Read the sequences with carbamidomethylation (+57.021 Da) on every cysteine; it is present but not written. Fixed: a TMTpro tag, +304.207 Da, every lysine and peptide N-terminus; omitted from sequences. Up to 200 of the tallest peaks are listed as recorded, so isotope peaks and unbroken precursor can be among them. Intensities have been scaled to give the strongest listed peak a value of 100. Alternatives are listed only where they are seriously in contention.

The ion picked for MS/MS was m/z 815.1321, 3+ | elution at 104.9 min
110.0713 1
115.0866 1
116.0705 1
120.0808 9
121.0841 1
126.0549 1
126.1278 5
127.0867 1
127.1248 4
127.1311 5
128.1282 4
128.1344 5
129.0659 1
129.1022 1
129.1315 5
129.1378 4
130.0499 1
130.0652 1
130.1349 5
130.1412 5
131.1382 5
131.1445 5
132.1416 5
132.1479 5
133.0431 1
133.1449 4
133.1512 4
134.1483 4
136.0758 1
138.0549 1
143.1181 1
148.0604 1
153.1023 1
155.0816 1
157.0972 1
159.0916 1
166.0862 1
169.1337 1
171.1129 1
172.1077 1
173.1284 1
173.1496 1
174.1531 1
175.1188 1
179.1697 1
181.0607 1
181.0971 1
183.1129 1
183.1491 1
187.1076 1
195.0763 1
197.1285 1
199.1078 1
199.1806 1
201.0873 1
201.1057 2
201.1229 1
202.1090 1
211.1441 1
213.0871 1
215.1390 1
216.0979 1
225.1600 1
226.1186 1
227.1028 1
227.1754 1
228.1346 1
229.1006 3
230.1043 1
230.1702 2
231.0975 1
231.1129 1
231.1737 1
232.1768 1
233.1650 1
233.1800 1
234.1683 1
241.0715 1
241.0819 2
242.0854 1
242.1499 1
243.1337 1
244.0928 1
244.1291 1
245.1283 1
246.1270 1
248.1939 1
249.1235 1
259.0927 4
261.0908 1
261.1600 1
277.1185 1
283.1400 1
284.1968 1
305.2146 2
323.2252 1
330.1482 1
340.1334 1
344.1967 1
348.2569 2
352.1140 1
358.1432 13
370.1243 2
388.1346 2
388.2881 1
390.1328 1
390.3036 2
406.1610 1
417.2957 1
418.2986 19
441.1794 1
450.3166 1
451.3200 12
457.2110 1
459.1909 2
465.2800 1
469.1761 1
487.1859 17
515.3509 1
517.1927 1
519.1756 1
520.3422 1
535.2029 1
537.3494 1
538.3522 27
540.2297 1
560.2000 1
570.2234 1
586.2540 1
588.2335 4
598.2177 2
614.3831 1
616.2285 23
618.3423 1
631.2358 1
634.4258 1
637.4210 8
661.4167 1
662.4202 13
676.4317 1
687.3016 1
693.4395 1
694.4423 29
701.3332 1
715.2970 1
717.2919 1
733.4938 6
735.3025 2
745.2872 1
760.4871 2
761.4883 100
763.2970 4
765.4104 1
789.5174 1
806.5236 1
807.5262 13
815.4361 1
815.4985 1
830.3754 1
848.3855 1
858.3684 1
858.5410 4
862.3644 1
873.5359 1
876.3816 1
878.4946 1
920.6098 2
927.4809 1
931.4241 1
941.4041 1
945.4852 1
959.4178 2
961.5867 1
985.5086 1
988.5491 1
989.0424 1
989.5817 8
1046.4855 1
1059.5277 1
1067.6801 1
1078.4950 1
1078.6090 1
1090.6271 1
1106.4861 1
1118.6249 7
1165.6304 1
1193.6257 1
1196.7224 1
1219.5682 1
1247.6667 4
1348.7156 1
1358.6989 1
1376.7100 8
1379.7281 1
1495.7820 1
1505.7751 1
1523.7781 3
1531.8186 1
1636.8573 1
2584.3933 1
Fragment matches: {"451.3200": "y1", "538.3522": "y2", "637.4210": "y3", "694.4423": "y4", "807.5262": "y5", "920.6098": "y6", "1067.6801": "y7", "1196.7224": "y8", "418.2986": "b1", "515.3509": "b2", "662.4202": "b3", "761.4883": "b4", "858.5410": "b5", "989.5817": "b6", "1118.6249": "b7", "1247.6667": "b8", "1376.7100": "b9", "1523.7781": "b10", "1636.8573": "b11", "520.3422": "y2-H2O", "676.4317": "y4-H2O", "789.5174": "y5-H2O", "1358.6989": "b9-H2O", "1505.7751": "b10-H2O", "390.3036": "a1", "634.4258": "a3", "733.4938": "a4", "961.5867": "a6", "1090.6271": "a7", "1348.7156": "a9", "1495.7820": "a10", "129.1022": "int(GV-CO)", "143.1181": "int(LG-CO)", "157.0972": "int(GV)", "169.1337": "int(VP-CO)", "171.1129": "int(LG)", "187.1076": "int(VS)", "197.1285": "int(VP)", "199.1806": "int(IL-CO)", "201.1057": "int(PM-CO)", "226.1186": "int(GVS-H2O)", "227.1754": "int(IL)", "229.1006": "int(PM)", "231.0975": "int(EE-CO)", "233.1650": "int(FI-CO)", "241.0819": "int(EE-H2O)", "244.1291": "int(GVS)", "245.1283": "int(PF)", "249.1235": "int(EF-CO)", "259.0927": "int(EE)", "261.0908": "int(ME)", "261.1600": "int(FI)", "277.1185": "int(EF)", "284.1968": "int(ILG)", "340.1334": "int(PME-H2O)", "344.1967": "int(PFV)", "358.1432": "int(PME)", "370.1243": "int(EEE-H2O)", "388.1346": "int(EEE)", "390.1328": "int(MEE)", "406.1610": "int(EEF)", "457.2110": "int(VPME)", "487.1859": "int(PMEE)", "519.1756": "int(MEEE)", "535.2029": "int(EEEF)", "616.2285": "int(PMEEE)", "701.3332": "int(PFVPME)", "763.2970": "int(PMEEEF)", "120.0808": "imm F", "305.2146": "cleaved tag", "126.1278": "tag reporter", "127.1248": "tag reporter", "127.1311": "tag reporter", "128.1282": "tag reporter", "128.1344": "tag reporter", "129.1315": "tag reporter", "129.1378": "tag reporter", "130.1349": "tag reporter", "130.1412": "tag reporter", "131.1382": "tag reporter", "131.1445": "tag reporter", "132.1416": "tag reporter", "132.1479": "tag reporter", "133.1449": "tag reporter", "133.1512": "tag reporter", "134.1483": "tag reporter", "121.0841": "imm F iso1", "202.1090": "int(PM-CO) iso1", "230.1043": "int(PM) iso1", "234.1683": "int(FI-CO) iso1", "242.0854": "int(EE-H2O) iso1"}
Peptide call: LPFVPMEEEFILGVSK
P(correct): 99%
Also possible: none
Elemental formula: C103[13C]14H185N19[15N]4O30S; Theoretical neutral mass: 2442.3730 Da; Bond coverage: 15 of 15; Precursor neutral mass: 2442.374 Da

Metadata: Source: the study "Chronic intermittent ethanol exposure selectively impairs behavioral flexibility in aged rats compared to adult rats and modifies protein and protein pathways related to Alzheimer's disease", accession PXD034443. Species: Rattus norvegicus. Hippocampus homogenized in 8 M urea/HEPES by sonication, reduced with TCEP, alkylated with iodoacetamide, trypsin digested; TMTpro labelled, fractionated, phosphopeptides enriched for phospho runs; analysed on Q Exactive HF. Recorded for this sample: material: hippocampus; time: young adult (8 weeks old at start); tmt mix: ethanol gavage and water gavage rats; fraction: 11. Protease for the digest: trypsin. Mass spectrometer: Q Exactive HF.